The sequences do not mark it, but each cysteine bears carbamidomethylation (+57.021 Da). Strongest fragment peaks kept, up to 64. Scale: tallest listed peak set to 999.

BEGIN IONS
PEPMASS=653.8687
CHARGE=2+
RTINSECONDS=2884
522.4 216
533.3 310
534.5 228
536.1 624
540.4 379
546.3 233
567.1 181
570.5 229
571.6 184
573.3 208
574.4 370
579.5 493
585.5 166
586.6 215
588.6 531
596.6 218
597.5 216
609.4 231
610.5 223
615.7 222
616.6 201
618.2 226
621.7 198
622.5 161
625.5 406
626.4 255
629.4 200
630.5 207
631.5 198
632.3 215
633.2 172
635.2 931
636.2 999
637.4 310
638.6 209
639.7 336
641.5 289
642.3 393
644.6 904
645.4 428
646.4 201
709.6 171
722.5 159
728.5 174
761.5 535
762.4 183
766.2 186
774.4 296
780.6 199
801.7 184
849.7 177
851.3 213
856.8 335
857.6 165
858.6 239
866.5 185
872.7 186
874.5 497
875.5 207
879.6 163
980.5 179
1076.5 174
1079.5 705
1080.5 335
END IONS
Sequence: MSTLLDIKSSVL
Confidence: strong, 90%
Elemental formula: C57H103N13O19S
Precursor error: +1.1 ppm
Matched intensity: 17%
Bond coverage: 4 of 11
Precursor neutral mass: 1305.723 Da
Specificity: one end was not made by the enzyme
Order taken from the database: M1-L4, D6-I7, K8-S10, V11-L12
Matched peaks:
- 533.3: y5
- 546.3: b5
- 588.6: y11++ or b11++
- 629.4: y6-NH3
- 761.5: y7
- 762.4: y7 13C
- 774.4: b7
- 874.5: y8
- 875.5: y8 13C
- 1076.5: b10

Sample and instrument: Recorded for this sample: run type: standard; material: synthetic tryptic peptide pool. Instrument: Orbitrap Fusion ETD, CID. Low-resolution MS/MS; allow 0.5 m/z on fragment masses. The peptides are synthetic standards.